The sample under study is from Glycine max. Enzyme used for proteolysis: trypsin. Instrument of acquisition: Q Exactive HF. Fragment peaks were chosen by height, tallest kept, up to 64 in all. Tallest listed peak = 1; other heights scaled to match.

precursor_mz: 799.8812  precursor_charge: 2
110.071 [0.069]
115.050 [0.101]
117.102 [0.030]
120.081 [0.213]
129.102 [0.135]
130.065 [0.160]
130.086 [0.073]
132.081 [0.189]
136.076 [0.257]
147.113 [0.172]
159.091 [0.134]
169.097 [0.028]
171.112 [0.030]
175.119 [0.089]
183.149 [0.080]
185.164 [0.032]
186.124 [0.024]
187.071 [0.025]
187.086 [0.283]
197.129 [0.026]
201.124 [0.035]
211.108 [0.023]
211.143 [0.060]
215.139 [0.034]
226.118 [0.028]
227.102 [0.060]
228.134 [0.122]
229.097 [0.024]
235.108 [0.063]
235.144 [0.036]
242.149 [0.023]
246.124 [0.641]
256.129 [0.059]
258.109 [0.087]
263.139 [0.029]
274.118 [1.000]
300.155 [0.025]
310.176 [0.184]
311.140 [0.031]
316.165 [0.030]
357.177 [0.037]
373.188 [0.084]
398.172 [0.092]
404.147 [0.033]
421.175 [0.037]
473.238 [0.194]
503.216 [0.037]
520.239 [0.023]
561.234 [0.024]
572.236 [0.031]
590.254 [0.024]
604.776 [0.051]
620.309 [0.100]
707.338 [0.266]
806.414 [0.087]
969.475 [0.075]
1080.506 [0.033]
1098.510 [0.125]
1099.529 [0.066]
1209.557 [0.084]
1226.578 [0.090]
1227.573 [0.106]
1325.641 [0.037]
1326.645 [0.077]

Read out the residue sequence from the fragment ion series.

The 2+ precursor ion, m/z 799.8812, has neutral mass 1597.748 Da.

y fragments, read from the C-terminus, starting with one water and one proton (19.018):
y1 147.113: +128.095 = K
y2 310.176: +163.063 = Y
y3 473.238: +163.062 = Y
y4 620.309: +147.071 = F
y5 707.338: +87.029 = S
y6 806.414: +99.076 = V
y7 969.475: +163.061 = Y
y8 1098.510: +129.035 = E
y9 1226.578: +128.068 = Q
y10 1325.641: +99.063 = V
Difference between MH+ and the last y ion: 273.11 = a gap that could be C(+57.02) + L/I, or S + W

b series, read from the N-terminus, starting from a proton (1.007):
b2 274.118: +273.111 = a gap that could be C(+57.02) + L/I, or S + W
b3 373.188: +99.070 = V

Combined: [273.111]VQEYVSFYYK. These steps give only the mass of each gap.

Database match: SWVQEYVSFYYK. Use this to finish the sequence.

273.111 = SW (calculated 273.111)
Total: 1597.745 Da calculated, 1597.748 Da from the precursor.

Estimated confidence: confident
Peak assignments: imm(F) 120.081 | y1-H2O 129.102 | y1-NH3 130.086 | imm(Y) 136.076 | y1 147.113 | imm(W) 159.091 | int VQ 228.134 | int SF 235.108 | int YV-CO 235.144 | a2 246.124 | int QE 258.109 | int YV 263.139 | b2 274.118 | y2 310.176 | int FY 311.140 | int VQE 357.177 | b3 373.188 | int SFY 398.172 | int QEY 421.175 | y3 473.238 | int VQEY 520.239 | int SFYY 561.234 | y9-H2O++ 604.776 | y4 620.309 | y5 707.338 | y6 806.414 | y7 969.475 | y8-H2O 1080.506 | y8 1098.510 | y9-NH3 1209.557 | y9 1226.578 | y9 M+1 1227.573 | y10 1325.641